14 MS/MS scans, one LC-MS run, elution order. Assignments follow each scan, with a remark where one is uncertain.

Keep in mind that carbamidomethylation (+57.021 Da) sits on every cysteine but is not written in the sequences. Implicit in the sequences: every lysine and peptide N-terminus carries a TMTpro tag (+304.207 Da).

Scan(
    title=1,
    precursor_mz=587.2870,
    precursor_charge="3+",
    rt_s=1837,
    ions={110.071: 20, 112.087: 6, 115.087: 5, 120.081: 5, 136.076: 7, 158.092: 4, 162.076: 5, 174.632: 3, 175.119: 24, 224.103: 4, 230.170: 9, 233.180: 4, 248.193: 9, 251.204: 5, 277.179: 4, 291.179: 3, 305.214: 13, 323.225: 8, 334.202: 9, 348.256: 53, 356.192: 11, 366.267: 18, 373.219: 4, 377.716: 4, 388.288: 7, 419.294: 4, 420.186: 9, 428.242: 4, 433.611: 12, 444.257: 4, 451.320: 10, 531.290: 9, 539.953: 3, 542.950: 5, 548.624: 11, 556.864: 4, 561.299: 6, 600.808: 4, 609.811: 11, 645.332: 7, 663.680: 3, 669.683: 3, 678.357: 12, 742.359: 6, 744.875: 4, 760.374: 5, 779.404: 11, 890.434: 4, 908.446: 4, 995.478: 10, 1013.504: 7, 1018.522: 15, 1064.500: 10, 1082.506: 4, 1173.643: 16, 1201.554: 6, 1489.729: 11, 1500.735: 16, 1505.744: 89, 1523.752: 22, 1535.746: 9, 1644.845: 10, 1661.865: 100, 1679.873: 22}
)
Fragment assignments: 175.119 -> y1; 373.219 -> y3; 444.257 -> y4; 531.290 -> y5; 678.357 -> y6; 779.404 -> y7; 908.446 -> y8; 995.478 -> y9; 158.092 -> y1-NH3; 356.192 -> y3-NH3; 890.434 -> y8-H2O; 1201.554 -> y11-H3PO4; 291.179 -> b2-NH3++; 334.202 -> b3-H3PO4++; 377.716 -> b4-H3PO4++; 609.811 -> b8-H3PO4++; 645.332 -> b9-H3PO4++; 110.071 -> Imm-H; 112.087 -> Imm-R-NH3; 120.081 -> Imm-F; 305.214 -> whole tag
First choice: RHS[Phospho]SETFSAPTR (confidence 98%)

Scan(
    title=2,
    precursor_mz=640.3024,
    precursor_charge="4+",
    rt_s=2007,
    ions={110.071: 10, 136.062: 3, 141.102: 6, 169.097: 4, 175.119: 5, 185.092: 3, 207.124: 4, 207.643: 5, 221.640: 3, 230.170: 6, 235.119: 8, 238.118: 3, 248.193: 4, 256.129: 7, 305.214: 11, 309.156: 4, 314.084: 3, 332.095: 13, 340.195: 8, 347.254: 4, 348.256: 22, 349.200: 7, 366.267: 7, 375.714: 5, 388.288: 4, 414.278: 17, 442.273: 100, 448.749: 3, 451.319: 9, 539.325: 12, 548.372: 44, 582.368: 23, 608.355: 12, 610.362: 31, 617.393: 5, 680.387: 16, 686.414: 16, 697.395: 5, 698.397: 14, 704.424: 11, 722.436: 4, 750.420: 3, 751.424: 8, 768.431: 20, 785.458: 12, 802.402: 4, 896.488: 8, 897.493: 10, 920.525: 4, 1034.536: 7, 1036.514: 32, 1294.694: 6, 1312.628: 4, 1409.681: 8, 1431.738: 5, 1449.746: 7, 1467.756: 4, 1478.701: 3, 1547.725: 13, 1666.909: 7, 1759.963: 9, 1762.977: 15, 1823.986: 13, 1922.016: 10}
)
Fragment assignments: 451.319 -> y1; 548.372 -> y2; 802.402 -> y4; 1036.514 -> y6; 442.273 -> b1; 221.640 -> b1++; 539.325 -> b2; 610.362 -> b3; 697.395 -> b4; 349.200 -> b4++; 768.431 -> b5; 896.488 -> b6; 448.749 -> b6++; 617.393 -> y3-H3PO4; 704.424 -> y4-H3PO4; 340.195 -> b4-H2O++; 750.420 -> b5-H2O; 375.714 -> b5-H2O++; 414.278 -> a1; 582.368 -> a3; 141.102 -> PA-CO internal; 169.097 -> PA internal; 185.092 -> PS internal; 207.124 -> PH-CO internal; 235.119 -> PH internal; 238.118 -> PAS-H2O internal; 256.129 -> PAS internal; 110.071 -> Imm-H; 305.214 -> whole tag
First choice: HPASAQSS[Phospho]PSSTPHSS[Phospho]PK (confidence 40%) or HPASAQSSPSST[Phospho]PHSS[Phospho]PK (confidence 20%) or HPASAQS[Phospho]SPSSTPHSS[Phospho]PK (confidence 15%) or HPASAQSSPSS[Phospho]TPHSS[Phospho]PK (confidence 10%)

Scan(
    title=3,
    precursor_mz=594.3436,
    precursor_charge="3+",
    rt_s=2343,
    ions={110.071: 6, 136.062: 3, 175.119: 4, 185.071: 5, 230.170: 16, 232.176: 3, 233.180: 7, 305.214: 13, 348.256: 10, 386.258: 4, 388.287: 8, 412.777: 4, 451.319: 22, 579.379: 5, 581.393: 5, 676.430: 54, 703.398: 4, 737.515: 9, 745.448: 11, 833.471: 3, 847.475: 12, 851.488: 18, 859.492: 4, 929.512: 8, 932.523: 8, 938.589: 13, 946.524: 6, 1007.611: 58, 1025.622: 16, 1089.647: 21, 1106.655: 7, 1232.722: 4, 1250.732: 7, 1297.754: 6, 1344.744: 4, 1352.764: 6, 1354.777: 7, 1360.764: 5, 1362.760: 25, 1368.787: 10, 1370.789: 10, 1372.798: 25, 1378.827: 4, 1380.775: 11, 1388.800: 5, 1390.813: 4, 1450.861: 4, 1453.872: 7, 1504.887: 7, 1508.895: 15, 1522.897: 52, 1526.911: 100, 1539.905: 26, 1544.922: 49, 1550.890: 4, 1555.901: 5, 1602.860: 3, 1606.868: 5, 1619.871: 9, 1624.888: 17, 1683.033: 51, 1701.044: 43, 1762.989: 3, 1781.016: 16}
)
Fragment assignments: 451.319 -> y1; 579.379 -> y2; 676.430 -> y3; 1362.760 -> y6; 938.589 -> b3; 745.448 -> y4-H3PO4; 1344.744 -> y6-H2O; 1007.611 -> b4-H3PO4; 1232.722 -> b6-H3PO4; 1781.016 -> precursor; 305.214 -> whole tag
First choice: NKSS[Phospho]PQK (confidence 55%) or NKSS[Phospho]QPK (confidence 20%)

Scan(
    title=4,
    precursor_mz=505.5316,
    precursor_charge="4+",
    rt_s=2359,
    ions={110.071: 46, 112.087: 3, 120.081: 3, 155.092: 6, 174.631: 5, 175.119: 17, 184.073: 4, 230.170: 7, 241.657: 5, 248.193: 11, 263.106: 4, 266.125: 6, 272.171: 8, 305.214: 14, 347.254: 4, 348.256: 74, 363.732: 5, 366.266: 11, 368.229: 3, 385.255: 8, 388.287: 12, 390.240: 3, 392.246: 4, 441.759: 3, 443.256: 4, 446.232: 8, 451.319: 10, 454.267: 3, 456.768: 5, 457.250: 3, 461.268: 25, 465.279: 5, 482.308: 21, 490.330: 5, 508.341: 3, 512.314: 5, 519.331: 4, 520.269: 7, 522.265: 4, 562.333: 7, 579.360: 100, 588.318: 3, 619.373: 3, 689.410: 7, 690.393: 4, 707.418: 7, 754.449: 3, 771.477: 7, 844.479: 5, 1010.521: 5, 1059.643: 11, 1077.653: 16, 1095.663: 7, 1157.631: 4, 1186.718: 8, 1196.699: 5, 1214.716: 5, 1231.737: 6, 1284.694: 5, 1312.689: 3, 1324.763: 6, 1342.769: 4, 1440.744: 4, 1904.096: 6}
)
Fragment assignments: 175.119 -> y1; 385.255 -> y3; 482.308 -> y4; 241.657 -> y4++; 579.360 -> y5; 707.418 -> y6; 844.479 -> y7; 392.246 -> b1; 588.318 -> b5++; 1312.689 -> b6; 1440.744 -> b7; 368.229 -> y3-NH3; 465.279 -> y4-NH3; 562.333 -> y5-NH3; 690.393 -> y6-NH3; 461.268 -> b2-H3PO4; 1077.653 -> b5-H3PO4; 1214.716 -> b6-H3PO4; 1342.769 -> b7-H3PO4; 1284.694 -> a6; 266.125 -> HQ internal; 754.449 -> PSKH internal; 110.071 -> Imm-H; 112.087 -> Imm-R-NH3; 305.214 -> whole tag
First choice: SS[Phospho]PSKHQPPPIR (confidence 95%)

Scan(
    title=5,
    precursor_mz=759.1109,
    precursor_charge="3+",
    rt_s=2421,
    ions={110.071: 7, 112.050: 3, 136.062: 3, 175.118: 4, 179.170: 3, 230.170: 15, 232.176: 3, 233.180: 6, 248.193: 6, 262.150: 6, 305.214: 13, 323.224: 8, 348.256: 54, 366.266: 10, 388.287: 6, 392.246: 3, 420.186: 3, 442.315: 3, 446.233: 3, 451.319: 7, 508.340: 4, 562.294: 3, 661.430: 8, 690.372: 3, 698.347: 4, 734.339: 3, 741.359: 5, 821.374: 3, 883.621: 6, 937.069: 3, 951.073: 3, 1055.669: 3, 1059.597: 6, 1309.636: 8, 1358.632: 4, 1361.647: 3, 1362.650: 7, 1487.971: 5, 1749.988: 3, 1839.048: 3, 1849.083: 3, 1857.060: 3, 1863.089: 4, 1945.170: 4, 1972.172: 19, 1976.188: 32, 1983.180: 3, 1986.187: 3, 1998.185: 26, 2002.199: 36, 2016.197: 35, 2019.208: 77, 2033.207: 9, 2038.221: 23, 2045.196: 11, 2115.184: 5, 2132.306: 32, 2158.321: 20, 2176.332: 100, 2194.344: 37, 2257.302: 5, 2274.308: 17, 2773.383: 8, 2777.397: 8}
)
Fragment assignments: 451.319 -> y1; 883.621 -> y2; 442.315 -> y2++; 1055.669 -> y4; 1487.971 -> y5; 392.246 -> b1; 690.372 -> b4-H3PO4; 305.214 -> whole tag
First choice: SQTS[Phospho]KGDKK (confidence 40%) or SQT[Phospho]SKGDKK (confidence 40%) or S[Phospho]QTSKGDKK (confidence 10%)

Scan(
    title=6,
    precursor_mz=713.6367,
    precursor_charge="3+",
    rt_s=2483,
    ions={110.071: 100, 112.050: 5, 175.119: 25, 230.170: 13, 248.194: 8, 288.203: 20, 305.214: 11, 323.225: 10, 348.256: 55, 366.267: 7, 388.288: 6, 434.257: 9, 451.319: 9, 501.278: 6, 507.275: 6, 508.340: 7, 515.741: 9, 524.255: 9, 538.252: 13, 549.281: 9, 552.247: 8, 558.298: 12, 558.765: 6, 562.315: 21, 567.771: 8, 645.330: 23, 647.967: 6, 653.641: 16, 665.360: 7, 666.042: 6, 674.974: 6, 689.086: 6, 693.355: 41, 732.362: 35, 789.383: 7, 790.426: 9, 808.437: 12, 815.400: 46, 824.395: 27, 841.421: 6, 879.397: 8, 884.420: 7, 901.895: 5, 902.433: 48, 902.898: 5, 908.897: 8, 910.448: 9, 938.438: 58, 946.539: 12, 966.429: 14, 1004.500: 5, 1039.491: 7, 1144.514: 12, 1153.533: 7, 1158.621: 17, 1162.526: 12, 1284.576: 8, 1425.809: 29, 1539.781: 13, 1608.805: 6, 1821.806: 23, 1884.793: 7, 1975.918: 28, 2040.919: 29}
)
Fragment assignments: 175.119 -> y1; 288.203 -> y2; 434.257 -> b1; 562.315 -> b2; 693.355 -> b3; 824.395 -> b4; 938.438 -> b5; 538.252 -> b6++; 1162.526 -> b7; 501.278 -> y5-H3PO4; 558.298 -> y6-H3PO4; 645.330 -> y7-H3PO4; 732.362 -> y8-H3PO4; 879.397 -> y9-H3PO4; 966.429 -> y10-H3PO4; 552.247 -> y11-H3PO4++; 1144.514 -> b7-H2O; 665.360 -> a3; 910.448 -> a5; 110.071 -> Imm-H; 305.214 -> whole tag
First choice: EQMMNHSM[Oxidation]SSGSGS[Phospho]LR (confidence 65%) or EQMMNHSM[Oxidation]SSGS[Phospho]GSLR (confidence 30%)

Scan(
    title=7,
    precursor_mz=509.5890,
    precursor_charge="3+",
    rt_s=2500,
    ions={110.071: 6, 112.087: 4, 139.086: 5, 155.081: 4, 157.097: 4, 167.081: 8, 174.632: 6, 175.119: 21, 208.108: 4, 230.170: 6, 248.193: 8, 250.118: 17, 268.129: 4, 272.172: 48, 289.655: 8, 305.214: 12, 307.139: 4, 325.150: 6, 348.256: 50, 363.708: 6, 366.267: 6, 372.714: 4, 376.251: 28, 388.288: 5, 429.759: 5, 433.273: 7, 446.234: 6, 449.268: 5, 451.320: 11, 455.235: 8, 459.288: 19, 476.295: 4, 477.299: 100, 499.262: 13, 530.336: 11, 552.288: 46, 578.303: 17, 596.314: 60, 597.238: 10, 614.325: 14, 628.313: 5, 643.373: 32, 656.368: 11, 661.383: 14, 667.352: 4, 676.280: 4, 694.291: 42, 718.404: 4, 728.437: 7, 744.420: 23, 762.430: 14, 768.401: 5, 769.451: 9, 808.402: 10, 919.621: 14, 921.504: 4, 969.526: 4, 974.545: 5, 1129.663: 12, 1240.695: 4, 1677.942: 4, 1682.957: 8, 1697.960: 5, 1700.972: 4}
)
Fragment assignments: 175.119 -> y1; 272.172 -> y2; 597.238 -> y5; 694.291 -> y6; 376.251 -> b1; 477.299 -> b2; 661.383 -> b4; 762.430 -> b5; 499.262 -> y5-H3PO4; 596.314 -> y6-H3PO4; 676.280 -> y6-H2O; 667.352 -> y7-H3PO4; 768.401 -> y8-H3PO4; 459.288 -> b2-H2O; 643.373 -> b4-H2O; 744.420 -> b5-H2O; 969.526 -> b8-H2O; 348.256 -> a1; 155.081 -> PG internal; 112.087 -> Imm-R-NH3; 305.214 -> whole tag
First choice: ATPSTAPGTS[Phospho]PR (confidence 95%)

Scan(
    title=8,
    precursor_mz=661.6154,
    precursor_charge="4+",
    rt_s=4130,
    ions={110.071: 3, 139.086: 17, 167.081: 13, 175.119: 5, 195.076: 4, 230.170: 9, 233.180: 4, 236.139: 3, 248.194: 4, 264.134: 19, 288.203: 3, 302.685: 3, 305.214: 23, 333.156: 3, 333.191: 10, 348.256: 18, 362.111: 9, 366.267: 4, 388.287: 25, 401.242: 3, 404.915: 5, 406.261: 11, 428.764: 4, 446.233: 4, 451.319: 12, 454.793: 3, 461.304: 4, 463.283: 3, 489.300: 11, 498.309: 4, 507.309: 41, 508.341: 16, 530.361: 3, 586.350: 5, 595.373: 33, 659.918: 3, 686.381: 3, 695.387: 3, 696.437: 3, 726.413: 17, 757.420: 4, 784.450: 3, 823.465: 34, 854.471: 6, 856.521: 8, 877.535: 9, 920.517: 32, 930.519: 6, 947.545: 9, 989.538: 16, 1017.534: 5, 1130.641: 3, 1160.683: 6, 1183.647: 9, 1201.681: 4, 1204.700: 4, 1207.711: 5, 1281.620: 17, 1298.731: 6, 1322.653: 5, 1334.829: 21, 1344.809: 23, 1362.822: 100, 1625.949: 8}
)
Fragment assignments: 451.319 -> y1; 508.341 -> y2; 595.373 -> y3; 726.413 -> y4; 823.465 -> y5; 920.517 -> y6; 1281.620 -> y9; 406.261 -> b1; 507.309 -> b2; 930.519 -> b6; 1362.822 -> b7; 989.538 -> y7-H3PO4; 1183.647 -> y9-H3PO4; 489.300 -> b2-H2O; 586.350 -> b3-H2O; 784.450 -> b5-H2O; 1344.809 -> b7-H2O; 1625.949 -> b10-H3PO4; 1334.829 -> a7; 362.111 -> PPS[Phospho] internal; 530.361 -> KP internal; 856.521 -> PPTQK internal; 305.214 -> whole tag
First choice: TTPPTQKPPS[Phospho]PPMSGK (confidence 99%)

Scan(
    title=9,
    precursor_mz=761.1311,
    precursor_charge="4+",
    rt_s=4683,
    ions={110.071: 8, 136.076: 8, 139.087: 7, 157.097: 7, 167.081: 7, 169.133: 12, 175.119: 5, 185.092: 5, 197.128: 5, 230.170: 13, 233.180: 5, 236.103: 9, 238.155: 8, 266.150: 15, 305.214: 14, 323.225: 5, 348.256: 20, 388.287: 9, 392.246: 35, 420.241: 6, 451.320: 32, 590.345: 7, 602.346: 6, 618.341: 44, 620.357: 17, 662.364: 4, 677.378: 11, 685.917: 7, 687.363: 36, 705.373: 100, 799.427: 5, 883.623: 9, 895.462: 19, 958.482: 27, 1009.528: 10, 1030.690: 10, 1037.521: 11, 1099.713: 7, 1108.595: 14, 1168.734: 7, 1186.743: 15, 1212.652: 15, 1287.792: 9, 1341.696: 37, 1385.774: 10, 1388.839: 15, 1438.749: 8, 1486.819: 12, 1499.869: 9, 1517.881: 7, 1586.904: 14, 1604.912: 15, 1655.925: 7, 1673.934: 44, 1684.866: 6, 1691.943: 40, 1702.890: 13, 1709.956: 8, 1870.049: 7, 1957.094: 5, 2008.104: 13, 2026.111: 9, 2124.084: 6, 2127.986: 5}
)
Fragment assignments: 451.320 -> y1; 883.623 -> y2; 1030.690 -> y3; 1385.774 -> y6; 1486.819 -> y7; 1702.890 -> y9; 895.462 -> y10++; 392.246 -> b1; 618.341 -> b3; 705.373 -> b4; 1099.713 -> y4-H3PO4; 1186.743 -> y5-H3PO4; 1287.792 -> y6-H3PO4; 1388.839 -> y7-H3PO4; 1517.881 -> y8-H3PO4; 799.427 -> y8-H2O++; 1604.912 -> y9-H3PO4; 1684.866 -> y9-H2O; 1691.943 -> y10-H3PO4; 687.363 -> b4-H2O; 958.482 -> b7-H3PO4; 590.345 -> a3; 677.378 -> a4; 157.097 -> SP-CO internal; 167.081 -> SP-H2O internal; 169.133 -> PV-CO internal; 185.092 -> SP internal; 197.128 -> PV internal; 305.214 -> whole tag
First choice: SPESPSS[Phospho]PVSSETTSS[Phospho]FKK (confidence 65%) or SPESPS[Phospho]SPVSSETTSS[Phospho]FKK (confidence 15%) or SPESPSS[Phospho]PVSSETTS[Phospho]SFKK (confidence 10%)

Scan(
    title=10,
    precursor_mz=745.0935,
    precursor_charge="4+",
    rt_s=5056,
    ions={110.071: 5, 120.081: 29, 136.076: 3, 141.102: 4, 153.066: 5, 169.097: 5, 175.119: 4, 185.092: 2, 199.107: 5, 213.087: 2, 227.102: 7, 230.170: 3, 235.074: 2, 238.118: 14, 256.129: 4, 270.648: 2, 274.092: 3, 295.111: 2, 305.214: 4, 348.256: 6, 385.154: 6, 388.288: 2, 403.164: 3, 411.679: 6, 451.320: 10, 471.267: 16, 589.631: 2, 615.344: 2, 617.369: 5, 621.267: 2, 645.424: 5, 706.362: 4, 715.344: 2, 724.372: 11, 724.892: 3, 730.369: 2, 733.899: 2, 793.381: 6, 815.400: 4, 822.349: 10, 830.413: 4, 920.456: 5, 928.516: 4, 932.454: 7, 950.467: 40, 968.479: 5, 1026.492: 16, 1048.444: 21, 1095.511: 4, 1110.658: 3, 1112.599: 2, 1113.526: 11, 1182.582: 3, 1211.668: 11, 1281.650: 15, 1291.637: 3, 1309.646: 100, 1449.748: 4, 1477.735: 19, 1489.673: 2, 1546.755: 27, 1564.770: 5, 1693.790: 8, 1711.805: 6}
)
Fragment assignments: 175.119 -> y1; 471.267 -> y5; 822.349 -> y8; 411.679 -> y8++; 1048.444 -> y10; 715.344 -> b3; 1026.492 -> b6; 1113.526 -> b7; 1309.646 -> b9; 1477.735 -> b11; 1564.770 -> b12; 1711.805 -> b13; 270.648 -> y6-H3PO4++; 724.372 -> y8-H3PO4; 403.164 -> y8-NH3++; 950.467 -> y10-H3PO4; 617.369 -> b3-H3PO4; 928.516 -> b6-H3PO4; 1095.511 -> b7-H2O; 1112.599 -> b8-H3PO4; 1211.668 -> b9-H3PO4; 1291.637 -> b9-H2O; 730.369 -> b11-H2O++; 1546.755 -> b12-H2O; 733.899 -> b12-H3PO4++; 1693.790 -> b13-H2O; 1281.650 -> a9; 1449.748 -> a11; 141.102 -> PA-CO internal; 169.097 -> PA internal; 185.092 -> SP internal; 199.107 -> PE-CO internal; 227.102 -> PE internal; 235.074 -> SM[Oxidation] internal; 238.118 -> PAS-H2O internal; 256.129 -> PAS internal; 295.111 -> M[Oxidation]F internal; 621.267 -> PASM[Oxidation]FA internal; 120.081 -> Imm-F; 305.214 -> whole tag
First choice: SRS[Phospho]PVDSPVPASM[Oxidation]FAPEPSS[Phospho]PGAAR (confidence 85%) or S[Phospho]RSPVDSPVPASM[Oxidation]FAPEPSS[Phospho]PGAAR (confidence 10%)

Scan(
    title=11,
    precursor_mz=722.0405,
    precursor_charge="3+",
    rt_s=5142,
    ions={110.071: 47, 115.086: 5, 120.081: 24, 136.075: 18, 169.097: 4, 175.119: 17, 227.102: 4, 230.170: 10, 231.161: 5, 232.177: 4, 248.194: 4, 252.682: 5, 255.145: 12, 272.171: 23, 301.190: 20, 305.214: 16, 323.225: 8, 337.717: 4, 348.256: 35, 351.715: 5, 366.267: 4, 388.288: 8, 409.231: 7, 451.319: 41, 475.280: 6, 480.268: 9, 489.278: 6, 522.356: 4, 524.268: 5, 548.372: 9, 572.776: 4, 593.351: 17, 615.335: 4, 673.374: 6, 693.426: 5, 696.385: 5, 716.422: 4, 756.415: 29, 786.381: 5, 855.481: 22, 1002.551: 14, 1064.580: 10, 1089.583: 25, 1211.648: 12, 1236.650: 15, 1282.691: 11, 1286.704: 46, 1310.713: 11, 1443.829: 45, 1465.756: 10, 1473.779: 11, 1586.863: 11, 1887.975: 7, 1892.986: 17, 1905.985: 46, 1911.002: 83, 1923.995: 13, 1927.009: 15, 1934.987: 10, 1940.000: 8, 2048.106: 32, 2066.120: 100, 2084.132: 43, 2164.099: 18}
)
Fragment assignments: 175.119 -> y1; 272.171 -> y2; 409.231 -> y3; 480.268 -> y4; 593.351 -> y5; 756.415 -> y6; 855.481 -> y7; 1002.551 -> y8; 1089.583 -> y9; 1236.650 -> y10; 1465.756 -> y12; 231.161 -> b1++; 786.381 -> b10++; 255.145 -> y2-NH3; 301.190 -> b3-H3PO4++; 351.715 -> b4-H3PO4++; 489.278 -> b6-H3PO4++; 1064.580 -> b7-H3PO4; 572.776 -> b7-H2O++; 1211.648 -> b8-H3PO4; 1310.713 -> b9-H3PO4; 1473.779 -> b10-H3PO4; 1586.863 -> b11-H3PO4; 2164.099 -> precursor; 110.071 -> Imm-H; 120.081 -> Imm-F; 136.075 -> Imm-Y; 305.214 -> whole tag
First choice: RAS[Phospho]TQFSFVYLAHPR (confidence 99%)

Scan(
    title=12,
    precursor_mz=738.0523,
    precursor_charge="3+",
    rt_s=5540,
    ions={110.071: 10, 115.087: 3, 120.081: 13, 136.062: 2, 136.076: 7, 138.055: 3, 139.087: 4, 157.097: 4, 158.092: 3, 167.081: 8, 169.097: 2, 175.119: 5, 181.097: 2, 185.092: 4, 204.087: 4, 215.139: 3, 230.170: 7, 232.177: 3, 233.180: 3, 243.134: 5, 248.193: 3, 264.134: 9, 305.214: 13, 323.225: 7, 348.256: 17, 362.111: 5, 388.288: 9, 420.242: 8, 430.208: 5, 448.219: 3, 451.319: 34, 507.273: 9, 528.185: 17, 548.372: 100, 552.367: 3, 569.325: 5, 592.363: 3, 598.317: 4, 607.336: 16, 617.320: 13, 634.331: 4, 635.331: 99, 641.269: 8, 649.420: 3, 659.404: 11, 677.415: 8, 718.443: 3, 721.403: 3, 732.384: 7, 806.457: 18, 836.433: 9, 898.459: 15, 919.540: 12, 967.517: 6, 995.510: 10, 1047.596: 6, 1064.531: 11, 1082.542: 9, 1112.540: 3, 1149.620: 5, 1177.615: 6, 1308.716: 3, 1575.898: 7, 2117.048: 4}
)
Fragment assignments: 451.319 -> y1; 548.372 -> y2; 677.415 -> y3; 806.457 -> y4; 919.540 -> y5; 420.242 -> b1; 507.273 -> b2; 635.331 -> b3; 732.384 -> b4; 659.404 -> y3-H2O; 617.320 -> b3-H2O; 898.459 -> b6-H3PO4; 995.510 -> b7-H3PO4; 1082.542 -> b8-H3PO4; 1308.716 -> b10-H3PO4; 607.336 -> a3; 157.097 -> PS-CO internal; 167.081 -> PS-H2O internal; 185.092 -> PS internal; 215.139 -> LE-CO internal; 243.134 -> LE internal; 362.111 -> PPS[Phospho] internal; 305.214 -> whole tag
First choice: DSQPPS[Phospho]PSLLEEPK (confidence 95%)

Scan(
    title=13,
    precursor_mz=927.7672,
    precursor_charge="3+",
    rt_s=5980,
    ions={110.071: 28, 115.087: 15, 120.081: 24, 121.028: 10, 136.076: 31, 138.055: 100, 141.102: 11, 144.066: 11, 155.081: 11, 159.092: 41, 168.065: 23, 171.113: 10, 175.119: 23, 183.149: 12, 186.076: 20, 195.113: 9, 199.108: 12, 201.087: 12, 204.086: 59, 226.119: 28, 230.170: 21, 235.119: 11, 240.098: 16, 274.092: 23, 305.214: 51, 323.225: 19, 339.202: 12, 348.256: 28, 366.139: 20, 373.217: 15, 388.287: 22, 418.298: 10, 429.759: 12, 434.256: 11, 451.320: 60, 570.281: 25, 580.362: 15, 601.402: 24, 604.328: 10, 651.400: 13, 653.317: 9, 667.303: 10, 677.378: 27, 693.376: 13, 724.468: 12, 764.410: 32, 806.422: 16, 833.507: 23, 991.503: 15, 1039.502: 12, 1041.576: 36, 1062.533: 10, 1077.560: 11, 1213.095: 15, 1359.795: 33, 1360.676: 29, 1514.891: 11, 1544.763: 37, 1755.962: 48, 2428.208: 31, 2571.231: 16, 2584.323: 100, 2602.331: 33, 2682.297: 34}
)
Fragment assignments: 175.119 -> y1; 601.402 -> y5; 1077.560 -> y9; 1360.676 -> y12; 1544.763 -> y14; 373.217 -> b4-H3PO4++; 429.759 -> b5-H3PO4++; 570.281 -> b7-H3PO4++; 305.214 -> whole tag
First choice: SRQS[Phospho]LNS[Phospho]PSPGETEMDLLVTR (confidence 50%) or S[Phospho]RQSLNS[Phospho]PSPGETEMDLLVTR (confidence 35%)

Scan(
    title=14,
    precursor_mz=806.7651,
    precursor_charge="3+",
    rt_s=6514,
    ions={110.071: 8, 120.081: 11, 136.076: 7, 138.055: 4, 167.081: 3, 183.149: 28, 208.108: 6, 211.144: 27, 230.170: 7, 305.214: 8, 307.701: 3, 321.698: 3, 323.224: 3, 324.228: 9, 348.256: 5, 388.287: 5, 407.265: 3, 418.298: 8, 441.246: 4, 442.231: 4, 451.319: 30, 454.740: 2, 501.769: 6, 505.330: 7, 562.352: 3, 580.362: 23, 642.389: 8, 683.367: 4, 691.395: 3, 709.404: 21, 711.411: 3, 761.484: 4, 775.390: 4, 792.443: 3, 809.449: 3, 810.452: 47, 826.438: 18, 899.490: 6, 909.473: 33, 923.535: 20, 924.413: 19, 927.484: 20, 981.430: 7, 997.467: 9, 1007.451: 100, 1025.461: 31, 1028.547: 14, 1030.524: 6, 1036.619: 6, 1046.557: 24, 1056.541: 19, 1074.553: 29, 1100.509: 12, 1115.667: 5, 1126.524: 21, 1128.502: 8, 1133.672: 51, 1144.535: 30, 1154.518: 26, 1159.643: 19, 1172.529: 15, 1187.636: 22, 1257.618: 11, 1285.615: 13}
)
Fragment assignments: 451.319 -> y1; 580.362 -> y2; 709.404 -> y3; 810.452 -> y4; 923.535 -> y5; 1036.619 -> y6; 1133.672 -> y7; 418.298 -> b1; 505.330 -> b2; 642.389 -> b3; 321.698 -> b3++; 924.413 -> b5; 1025.461 -> b6; 1172.529 -> b7; 1285.615 -> b8; 562.352 -> y2-H2O; 691.395 -> y3-H2O; 792.443 -> y4-H2O; 1115.667 -> y7-H2O; 711.411 -> b4-H3PO4; 826.438 -> b5-H3PO4; 927.484 -> b6-H3PO4; 1007.451 -> b6-H2O; 1074.553 -> b7-H3PO4; 1154.518 -> b7-H2O; 1187.636 -> b8-H3PO4; 997.467 -> a6; 1144.535 -> a7; 1257.618 -> a8; 183.149 -> IP-CO internal; 211.144 -> IP internal; 324.228 -> IPL internal; 110.071 -> Imm-H; 120.081 -> Imm-F; 305.214 -> whole tag
First choice: LSHS[Phospho]DTFIPLLTEEK (confidence 99%)

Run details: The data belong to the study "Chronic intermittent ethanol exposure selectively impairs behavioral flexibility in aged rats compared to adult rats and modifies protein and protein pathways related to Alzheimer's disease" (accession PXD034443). The biological material was derived from Rattus norvegicus. Cleaved with trypsin. Instrument used: Q Exactive HF.